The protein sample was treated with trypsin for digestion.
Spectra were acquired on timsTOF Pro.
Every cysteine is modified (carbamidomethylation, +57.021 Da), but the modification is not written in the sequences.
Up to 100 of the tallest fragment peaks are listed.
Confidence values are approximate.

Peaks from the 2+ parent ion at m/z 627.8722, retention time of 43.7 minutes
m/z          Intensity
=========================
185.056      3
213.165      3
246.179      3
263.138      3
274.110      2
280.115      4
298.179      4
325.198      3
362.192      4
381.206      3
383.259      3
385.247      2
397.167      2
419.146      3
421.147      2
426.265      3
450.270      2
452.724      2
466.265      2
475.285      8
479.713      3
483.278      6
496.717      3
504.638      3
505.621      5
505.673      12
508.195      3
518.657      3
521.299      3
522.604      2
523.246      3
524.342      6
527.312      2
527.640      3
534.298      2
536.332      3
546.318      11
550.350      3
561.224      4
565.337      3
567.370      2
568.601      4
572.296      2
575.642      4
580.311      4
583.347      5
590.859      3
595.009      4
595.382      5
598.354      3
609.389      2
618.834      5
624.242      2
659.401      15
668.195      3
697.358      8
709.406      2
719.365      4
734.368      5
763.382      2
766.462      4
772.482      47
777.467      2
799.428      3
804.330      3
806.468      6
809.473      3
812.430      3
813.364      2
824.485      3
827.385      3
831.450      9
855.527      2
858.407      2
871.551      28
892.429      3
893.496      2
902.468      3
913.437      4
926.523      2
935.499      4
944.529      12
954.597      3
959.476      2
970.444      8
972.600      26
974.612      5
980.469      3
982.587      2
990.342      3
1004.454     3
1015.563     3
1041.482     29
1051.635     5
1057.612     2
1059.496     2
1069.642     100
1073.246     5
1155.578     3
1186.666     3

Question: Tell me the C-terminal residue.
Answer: K = lysine.

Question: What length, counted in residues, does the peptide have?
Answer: 12 amino acid residues.

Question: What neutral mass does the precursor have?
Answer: 1253.730 Da, obtained as 2 × (m/z − 1.00728).

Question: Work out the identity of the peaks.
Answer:
  246.179 y2 +VK
  475.285 y4 +QT
  546.318 y5 +A
  659.401 y6 +L
  772.482 y7 +I
  871.551 y8 +V
  972.600 y9 +T
  1069.642 y10 +P
  709.406 b7
  954.597 y9-H2O
  1051.635 y10-H2O
  426.265 internal-ILAQ
  524.342 internal-PTVIL

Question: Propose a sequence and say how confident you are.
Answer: {"GQPTVILAQTVK": "99%"}

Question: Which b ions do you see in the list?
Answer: b7.

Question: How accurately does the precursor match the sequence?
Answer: m/z (calc) = 627.8744; error = -3.6 ppm.

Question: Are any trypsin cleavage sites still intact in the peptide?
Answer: Missed cleavages: none.